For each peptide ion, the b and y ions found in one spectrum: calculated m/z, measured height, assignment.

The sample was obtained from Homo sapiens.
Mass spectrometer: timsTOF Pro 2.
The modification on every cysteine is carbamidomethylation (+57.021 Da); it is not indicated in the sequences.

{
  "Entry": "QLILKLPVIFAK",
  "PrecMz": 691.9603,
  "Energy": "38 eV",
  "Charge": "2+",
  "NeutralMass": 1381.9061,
  "mz": [242.1499,355.2340,365.2183,468.3181,478.3024,596.4130,674.4236,709.4971,787.5076,905.6182,915.6026,1018.7023,1028.6866,1141.7708],
  "relInt": [96,99,43,87,55,45,87,32,79,70,88,16,100,55],
  "ion": ["b2","b3","y3","b4","y4","b5","y6","b6","y7","b8","y8","b9","y9","y10"]
}

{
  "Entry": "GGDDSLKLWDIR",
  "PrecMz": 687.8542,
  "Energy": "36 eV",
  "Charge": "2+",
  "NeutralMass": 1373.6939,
  "mz": [288.2030,345.1041,403.2299,432.1361,545.2202,589.3093,673.3151,702.3933,786.3992,830.4883,943.5724,972.4785,1030.6044,1087.5055],
  "relInt": [100,7,23,14,8,24,7,20,15,18,3,11,3,8],
  "ion": ["y2","b4","y3","b5","b6","y4","b7","y5","b8","y6","y7","b9","y8","b10"]
}

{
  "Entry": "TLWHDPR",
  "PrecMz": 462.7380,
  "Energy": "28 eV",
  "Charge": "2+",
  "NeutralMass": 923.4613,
  "mz": [215.1390,272.1717,387.1987,401.2183,524.2576,538.2772,653.3042,710.3369],
  "relInt": [3,100,7,6,17,10,14,34],
  "ion": ["b2","y2","y3","b3","y4","b4","b5","y5"]
}

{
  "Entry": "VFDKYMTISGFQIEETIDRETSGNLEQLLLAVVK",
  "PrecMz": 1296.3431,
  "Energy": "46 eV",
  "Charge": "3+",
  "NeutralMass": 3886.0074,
  "mz": [490.2660,529.3708,784.3698,943.0231,1299.7029,1401.7478,1530.7661,1552.3297],
  "relInt": [29,16,30,33,60,100,14,30],
  "ion": ["b4","y5","b6","y17 2+","y23 2+","y25 2+","b13","y28 2+"]
}

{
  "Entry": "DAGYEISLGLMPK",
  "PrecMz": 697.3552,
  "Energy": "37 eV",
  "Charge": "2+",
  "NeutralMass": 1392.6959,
  "mz": [244.0928,536.1987,658.3956,736.3148,745.4277,858.5117,987.5543,1150.6177,1207.6392],
  "relInt": [51,51,64,47,68,100,100,19,19],
  "ion": ["b3","b5","y6","b7","y7","y8","y9","y10","y11"]
}

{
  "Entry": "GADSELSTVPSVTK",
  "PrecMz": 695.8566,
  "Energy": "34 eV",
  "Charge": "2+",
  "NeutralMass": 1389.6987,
  "mz": [244.0928,248.1605,331.1248,434.2609,460.1674,531.3137,573.2515,630.3821,660.2835,731.4298,761.3312,818.4618,860.3996,931.5459,1060.5885,1147.6205,1244.6005,1262.6475],
  "relInt": [25,9,4,18,33,100,17,21,27,27,19,32,5,23,21,5,10,10],
  "ion": ["b3","y2","b4","y4","b5","y5","b6","y6","b7","y7","b8","y8","b9","y9","y10","y11","b13","y12"]
}

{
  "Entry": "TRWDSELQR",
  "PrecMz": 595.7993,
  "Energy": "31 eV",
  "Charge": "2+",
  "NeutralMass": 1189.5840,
  "mz": [258.1561,416.2616,545.3042,559.2623,632.3362,747.3632,775.3369,888.4210,933.4424],
  "relInt": [100,64,53,29,53,12,65,27,27],
  "ion": ["b2","y3","y4","b4","y5","y6","b6","b7","y7"]
}